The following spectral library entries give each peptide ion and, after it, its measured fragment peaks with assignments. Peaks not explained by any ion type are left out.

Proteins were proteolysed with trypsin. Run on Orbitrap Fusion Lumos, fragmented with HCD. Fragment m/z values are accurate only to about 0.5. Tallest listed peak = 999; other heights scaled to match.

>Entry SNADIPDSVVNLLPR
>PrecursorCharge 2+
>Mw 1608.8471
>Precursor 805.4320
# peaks
175.08	33 (y(1))
185.05	28 (b(2)-NH3)
202.07	109 (b(2))
272.16	59 (y(2))
273.09	75 (b(3))
370.15	25 (b(4)-H2O)
371.07	104 (b(4)-NH3)
385.26	39 (y(3))
388.18	263 (b(4))
389.21	37 (b(4) isotope)
473.24	70 (a(5))
484.25	43 (b(5)-NH3)
498.36	27 (y(4))
501.25	67 (b(5))
555.45	54 (y(10)(2+))
612.36	45 (y(5))
711.46	49 (y(6))
810.53	36 (y(7))
897.62	124 (y(8))
898.63	32 (y(8) isotope)
1012.55	44 (y(9))
1091.72	24 (y(10)-H2O)
1092.61	33 (y(10)-NH3)
1109.69	999 (y(10))
1110.67	549 (y(10) isotope)
1222.79	63 (y(11))
1223.62	35 (y(11) isotope)
1337.86	59 (y(12))
1338.89	32 (y(12) isotope)
How sure: secure